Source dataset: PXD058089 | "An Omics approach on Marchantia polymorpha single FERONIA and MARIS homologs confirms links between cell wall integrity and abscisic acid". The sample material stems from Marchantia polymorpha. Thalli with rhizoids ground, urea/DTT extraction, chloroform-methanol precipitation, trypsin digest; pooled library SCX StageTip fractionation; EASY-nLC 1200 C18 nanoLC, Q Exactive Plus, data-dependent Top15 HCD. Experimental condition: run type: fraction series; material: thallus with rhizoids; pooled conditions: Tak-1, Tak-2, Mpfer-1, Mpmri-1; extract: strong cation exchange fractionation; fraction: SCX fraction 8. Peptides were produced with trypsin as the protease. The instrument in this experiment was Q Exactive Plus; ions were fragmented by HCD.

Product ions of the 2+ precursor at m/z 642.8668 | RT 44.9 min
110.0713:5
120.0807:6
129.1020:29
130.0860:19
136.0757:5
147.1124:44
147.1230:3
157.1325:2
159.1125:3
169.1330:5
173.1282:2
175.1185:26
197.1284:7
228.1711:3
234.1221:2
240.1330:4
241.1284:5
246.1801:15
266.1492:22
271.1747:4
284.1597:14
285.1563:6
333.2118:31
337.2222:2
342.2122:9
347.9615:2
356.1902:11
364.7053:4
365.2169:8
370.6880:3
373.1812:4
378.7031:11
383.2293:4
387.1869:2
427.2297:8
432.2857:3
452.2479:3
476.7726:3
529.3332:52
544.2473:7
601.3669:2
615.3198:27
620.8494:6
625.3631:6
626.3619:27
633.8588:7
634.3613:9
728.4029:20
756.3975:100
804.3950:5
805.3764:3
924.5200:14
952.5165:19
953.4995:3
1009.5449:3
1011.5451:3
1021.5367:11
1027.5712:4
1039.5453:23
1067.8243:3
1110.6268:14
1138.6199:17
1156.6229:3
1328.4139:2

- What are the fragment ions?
  129.1020 [y1-H2O], 130.0860 [y1-NH3], 147.1124 [y1], 169.1330 [int PV-CO], 197.1284 [int PV], 228.1711 [y2-H2O], 241.1284 [b2-NH3], 246.1801 [y2], 266.1492 [int PVS-H2O], 284.1597 [int PVS], 333.2118 [y3], 373.1812 [b3], 378.7031 [b7^2+], 383.2293 [int PVSV], 427.2297 [b8^2+], 432.2857 [y4], 529.3332 [y5], 544.2473 [b5], 633.8588 [parent-H2O^2+], 634.3613 [parent-H2O^2+ isotope], 728.4029 [a7], 756.3975 [b7], 924.5200 [a9], 952.5165 [b9], 1021.5367 [b10-H2O], 1027.5712 [y10], 1039.5453 [b10], 1110.6268 [a11], 1138.6199 [b11]

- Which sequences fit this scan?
  TRDGNVIPVSVK
Match confidence: very strong, 99%

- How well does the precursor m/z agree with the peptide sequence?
  The error is -0.5 ppm relative to the theoretical m/z of 642.8672.

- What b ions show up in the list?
  b3, b5, b7, b8, b9, b10 and b11.